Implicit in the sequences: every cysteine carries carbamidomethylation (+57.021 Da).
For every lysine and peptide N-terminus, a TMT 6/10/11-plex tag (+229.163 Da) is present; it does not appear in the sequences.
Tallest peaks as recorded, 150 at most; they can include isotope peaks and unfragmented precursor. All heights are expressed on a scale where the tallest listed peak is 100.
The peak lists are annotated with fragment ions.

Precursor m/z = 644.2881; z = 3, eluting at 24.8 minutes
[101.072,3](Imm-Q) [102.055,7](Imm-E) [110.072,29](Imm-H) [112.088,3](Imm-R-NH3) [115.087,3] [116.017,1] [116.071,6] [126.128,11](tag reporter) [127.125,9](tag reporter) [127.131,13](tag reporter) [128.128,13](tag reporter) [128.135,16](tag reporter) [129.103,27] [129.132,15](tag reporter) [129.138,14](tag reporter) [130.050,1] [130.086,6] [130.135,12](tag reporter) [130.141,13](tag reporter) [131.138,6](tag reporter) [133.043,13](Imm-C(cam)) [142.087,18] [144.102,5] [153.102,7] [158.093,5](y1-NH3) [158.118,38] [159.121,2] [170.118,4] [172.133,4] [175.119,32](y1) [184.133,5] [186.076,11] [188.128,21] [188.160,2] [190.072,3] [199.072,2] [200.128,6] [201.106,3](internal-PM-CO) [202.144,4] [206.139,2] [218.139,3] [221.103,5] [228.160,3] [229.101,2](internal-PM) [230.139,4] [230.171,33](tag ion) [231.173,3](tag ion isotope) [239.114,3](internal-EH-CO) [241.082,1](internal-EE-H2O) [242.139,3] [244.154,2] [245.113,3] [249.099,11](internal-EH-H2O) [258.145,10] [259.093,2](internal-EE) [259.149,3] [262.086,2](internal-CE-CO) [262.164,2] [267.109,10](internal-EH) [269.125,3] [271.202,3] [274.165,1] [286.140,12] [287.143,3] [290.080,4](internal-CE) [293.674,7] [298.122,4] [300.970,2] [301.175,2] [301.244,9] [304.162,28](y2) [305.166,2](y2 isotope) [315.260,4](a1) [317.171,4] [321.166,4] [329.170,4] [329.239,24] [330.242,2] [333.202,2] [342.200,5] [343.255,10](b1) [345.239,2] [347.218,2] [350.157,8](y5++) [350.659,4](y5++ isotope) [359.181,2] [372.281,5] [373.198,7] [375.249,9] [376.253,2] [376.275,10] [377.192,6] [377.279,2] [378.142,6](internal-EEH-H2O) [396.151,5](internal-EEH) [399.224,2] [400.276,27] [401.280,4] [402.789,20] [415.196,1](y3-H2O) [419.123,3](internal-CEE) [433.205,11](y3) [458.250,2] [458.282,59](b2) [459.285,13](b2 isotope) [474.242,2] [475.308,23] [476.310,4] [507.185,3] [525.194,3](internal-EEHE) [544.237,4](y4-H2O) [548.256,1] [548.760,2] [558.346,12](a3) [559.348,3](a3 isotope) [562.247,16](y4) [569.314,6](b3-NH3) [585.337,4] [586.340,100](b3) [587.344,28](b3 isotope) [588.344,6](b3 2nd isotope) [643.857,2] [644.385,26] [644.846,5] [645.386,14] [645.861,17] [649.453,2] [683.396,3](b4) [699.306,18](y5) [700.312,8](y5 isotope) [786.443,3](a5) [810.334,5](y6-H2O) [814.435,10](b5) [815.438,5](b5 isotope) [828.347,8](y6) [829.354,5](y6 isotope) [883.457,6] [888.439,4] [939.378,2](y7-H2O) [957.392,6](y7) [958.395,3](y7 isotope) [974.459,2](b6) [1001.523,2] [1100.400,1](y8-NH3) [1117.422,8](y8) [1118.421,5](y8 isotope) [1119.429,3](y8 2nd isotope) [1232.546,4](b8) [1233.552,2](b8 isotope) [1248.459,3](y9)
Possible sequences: {"LDQPMCEEHEEER": "99%"}
Modified residues: only the fixed ones | Chemical formula: C75[13C]4H124N21[15N]O30S2 | Theoretical neutral mass: 1929.8400 Da | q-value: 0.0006 | Species: Mus musculus

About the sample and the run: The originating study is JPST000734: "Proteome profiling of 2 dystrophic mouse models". Origin (species): Mus musculus. Proteome profiling of tibialis anterior muscle from wild-type C57BL/6 mice and two dystrophin-deficient Duchenne muscular dystrophy models (mdx and mdx52) at three ages, with three mice per group. Each age was analysed as one TMT10 set containing all three genotypes, then fractionated by peptide isoelectric focusing. The sample: strain: C57BL/6 background; material: tibialis anterior muscle; health: mixed: healthy and Duchenne muscular dystrophy models; multiplexed genotypes: wild type, mdx, mdx52 (3 mice each); fraction: IEF fraction 23. Protein cleavage by trypsin. Fragmentation: HCD; instrument: Q Exactive.